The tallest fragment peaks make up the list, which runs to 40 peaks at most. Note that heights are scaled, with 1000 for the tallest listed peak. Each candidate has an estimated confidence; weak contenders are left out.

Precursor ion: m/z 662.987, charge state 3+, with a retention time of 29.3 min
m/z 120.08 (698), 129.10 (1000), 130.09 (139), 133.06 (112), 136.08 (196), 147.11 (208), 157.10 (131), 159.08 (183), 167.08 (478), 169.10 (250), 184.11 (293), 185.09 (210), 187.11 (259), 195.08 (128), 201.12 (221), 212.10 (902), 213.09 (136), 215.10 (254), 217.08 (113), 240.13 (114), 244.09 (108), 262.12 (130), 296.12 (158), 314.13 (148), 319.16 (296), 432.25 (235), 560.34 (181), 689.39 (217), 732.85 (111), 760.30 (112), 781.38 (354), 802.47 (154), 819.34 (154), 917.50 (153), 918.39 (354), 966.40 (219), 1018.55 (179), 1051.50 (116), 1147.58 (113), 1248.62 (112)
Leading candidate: VDPNPSETETDIEKIGDK (secure, 99%)
Calculated mass: 1985.9429 Da
Bonds covered: 13 of 17
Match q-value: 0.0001
Source protein: NAD-specific glutamate dehydrogenase (AA0117_g5163, A0A177DJR7)
Precursor neutral mass: 1985.939 Da
Order not fixed by the main ion series: V1-D2, P3-N4, S6-E7, G16-D17
Matched peaks: y1 at 147.11; y3 at 319.16; y4 at 432.25; y5 at 560.34; y6 at 689.39; y7 at 802.47; y8 at 917.50; y9 at 1018.55; y10 at 1147.58; y11 at 1248.62; y13^2+ at 732.85; y14^2+ at 781.38; b2 at 215.10; y1-18 at 129.10; y1-17 at 130.09; a2 at 187.11; int. PSE-18 at 296.12; int. PSE at 314.13

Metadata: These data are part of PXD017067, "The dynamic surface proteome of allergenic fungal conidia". Sample details: organism: Alternaria alternata; material: resting conidia. The proteins underwent trypsin digestion. Spectra from Q Exactive.